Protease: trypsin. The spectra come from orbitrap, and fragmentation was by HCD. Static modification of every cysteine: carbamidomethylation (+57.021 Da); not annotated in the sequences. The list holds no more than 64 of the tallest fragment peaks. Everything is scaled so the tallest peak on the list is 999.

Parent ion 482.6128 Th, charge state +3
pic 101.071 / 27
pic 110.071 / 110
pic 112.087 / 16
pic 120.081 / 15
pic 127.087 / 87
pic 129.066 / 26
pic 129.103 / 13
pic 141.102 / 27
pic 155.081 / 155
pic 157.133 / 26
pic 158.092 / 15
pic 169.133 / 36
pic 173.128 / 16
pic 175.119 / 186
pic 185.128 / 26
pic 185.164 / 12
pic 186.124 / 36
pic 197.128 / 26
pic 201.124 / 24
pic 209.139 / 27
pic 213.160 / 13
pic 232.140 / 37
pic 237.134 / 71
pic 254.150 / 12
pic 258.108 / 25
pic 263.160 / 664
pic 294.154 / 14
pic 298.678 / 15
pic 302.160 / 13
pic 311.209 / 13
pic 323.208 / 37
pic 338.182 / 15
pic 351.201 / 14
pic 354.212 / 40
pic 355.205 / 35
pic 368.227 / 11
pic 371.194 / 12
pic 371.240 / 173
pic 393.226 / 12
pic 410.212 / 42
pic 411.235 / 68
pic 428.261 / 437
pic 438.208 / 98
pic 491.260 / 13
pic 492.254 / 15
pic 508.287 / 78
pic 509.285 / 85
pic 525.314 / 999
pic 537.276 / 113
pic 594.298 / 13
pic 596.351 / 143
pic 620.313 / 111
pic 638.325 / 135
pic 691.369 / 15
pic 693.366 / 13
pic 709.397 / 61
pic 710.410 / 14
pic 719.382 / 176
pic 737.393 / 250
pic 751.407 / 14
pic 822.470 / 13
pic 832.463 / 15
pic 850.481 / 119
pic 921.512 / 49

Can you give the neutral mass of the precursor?
Using (m/z − 1.00728) × 3, the mass is 1444.817 Da.

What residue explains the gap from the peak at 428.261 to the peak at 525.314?
The match is proline (P): gap 97.053, residue mass 97.053.

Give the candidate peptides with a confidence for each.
{"GSGVHVTVLAPGPVR": "99%"}

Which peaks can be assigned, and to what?
110.071 -> immonium H, 112.087 -> immonium R-NH3, 127.087 -> int. PG-CO, 155.081 -> int. PG, 157.133 -> int. LA-CO, 158.092 -> y1-NH3, 169.133 -> int. PV-CO, 173.128 -> int. VT-CO, 175.119 -> y1, 185.128 -> int. LA, 185.164 -> int. VL-CO, 186.124 -> y3++, 197.128 -> int. PV, 201.124 -> int. VT, 209.139 -> int. VH-CO, 213.160 -> int. VL, 237.134 -> int. VH, 254.150 -> int. GPV, 263.160 -> y5++, 294.154 -> int. GVH, 298.678 -> y6++, 338.182 -> int. HVT, 351.201 -> int. PGPV, 354.212 -> y3-NH3, 371.240 -> y3, 393.226 -> int. GVHV, 410.212 -> a5, 411.235 -> y4-NH3, 428.261 -> y4, 438.208 -> b5, 508.287 -> y5-NH3, 509.285 -> a6, 525.314 -> y5, 537.276 -> b6, 596.351 -> y6, 620.313 -> b7-H2O, 638.325 -> b7, 709.397 -> a8, 719.382 -> b8-H2O, 737.393 -> b8, 832.463 -> b9-H2O, 850.481 -> b9, 921.512 -> b10

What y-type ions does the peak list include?
y1, y3, y4, y5 and y6.

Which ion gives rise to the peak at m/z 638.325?
For m/z 638.325, the assignment is b7: the first 7 residues (GSGVHVT), charge 1+.

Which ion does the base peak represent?
At m/z 525.314 the ion is y5, which denotes the last 5 residues (PGPVR), charge 1+.

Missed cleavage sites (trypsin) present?
Zero missed sites.